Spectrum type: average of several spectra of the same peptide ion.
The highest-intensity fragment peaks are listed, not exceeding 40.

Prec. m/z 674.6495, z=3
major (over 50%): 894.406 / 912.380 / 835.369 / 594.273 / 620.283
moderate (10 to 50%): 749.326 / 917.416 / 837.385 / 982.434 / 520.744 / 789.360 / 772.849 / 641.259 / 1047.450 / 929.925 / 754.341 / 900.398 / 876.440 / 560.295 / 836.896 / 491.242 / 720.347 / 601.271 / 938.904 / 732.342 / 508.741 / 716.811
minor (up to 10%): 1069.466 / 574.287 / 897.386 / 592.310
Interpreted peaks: 491.242 y4; 520.744 y8 2+; 574.287 b5-NH3; 594.273 y9 2+; 620.283 y5; 720.347 b6; 749.326 y6; 772.849 y12 2+; 835.369 b7; 836.896 y13 2+; 894.406 y14 2+; 912.380 y7; 929.925 y15 2+; 982.434 b8
Ranking:
- YADKLEDFKYEENTEK [almost certain, 99%]
Modifications: none; Chemical formula: C90H132N20O33; Monoisotopic mass: 2020.9266 Da; Matched intensity: 66%; Bonds covered: 11 of 15

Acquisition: Sample species: Zea mays. Fragmentation: CID.